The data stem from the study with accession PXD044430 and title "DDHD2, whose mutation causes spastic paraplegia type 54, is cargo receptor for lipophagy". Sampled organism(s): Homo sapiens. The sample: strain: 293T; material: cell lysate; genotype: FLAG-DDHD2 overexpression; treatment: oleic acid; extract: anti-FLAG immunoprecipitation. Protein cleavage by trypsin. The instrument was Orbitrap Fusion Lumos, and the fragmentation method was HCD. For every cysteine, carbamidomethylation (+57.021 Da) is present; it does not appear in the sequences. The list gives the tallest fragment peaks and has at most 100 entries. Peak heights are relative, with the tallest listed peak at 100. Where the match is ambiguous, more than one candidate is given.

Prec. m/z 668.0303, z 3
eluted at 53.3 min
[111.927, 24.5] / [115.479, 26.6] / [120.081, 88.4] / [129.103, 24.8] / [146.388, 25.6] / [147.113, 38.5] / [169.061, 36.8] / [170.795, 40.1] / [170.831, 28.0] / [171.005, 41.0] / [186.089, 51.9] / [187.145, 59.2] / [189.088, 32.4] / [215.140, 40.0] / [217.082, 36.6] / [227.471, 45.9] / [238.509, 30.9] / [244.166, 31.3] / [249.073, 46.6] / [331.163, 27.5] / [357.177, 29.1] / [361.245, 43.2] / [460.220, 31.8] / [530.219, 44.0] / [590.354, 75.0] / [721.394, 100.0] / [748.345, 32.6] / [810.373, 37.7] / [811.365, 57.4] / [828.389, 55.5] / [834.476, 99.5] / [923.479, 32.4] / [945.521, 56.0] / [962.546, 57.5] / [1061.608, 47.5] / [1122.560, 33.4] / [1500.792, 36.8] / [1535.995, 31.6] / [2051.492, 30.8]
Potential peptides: {"GQTNEINALVQLMTQTLK": "99%"}
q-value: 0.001
Organism: Homo sapiens
Order not shown by the fragments: G1-Q2, T3-E5, I6-A8, T14-Q15, T16-L17
Explained peaks:
m/z 147.113: y1+
m/z 361.245: y3+
m/z 590.354: y5+
m/z 721.394: y6+
m/z 834.476: y7+
m/z 962.546: y8+
m/z 1061.608: y9+
m/z 186.089: b2+
m/z 530.219: b5+
m/z 828.389: b8+
m/z 129.103: y1-H2O+
m/z 945.521: y8-NH3+
m/z 169.061: b2-NH3+
m/z 810.373: b8-H2O+
m/z 811.365: b8-NH3+
m/z 187.145: TL-CO internal
m/z 215.140: TL internal
m/z 331.163: TQT internal
m/z 357.177: NEI internal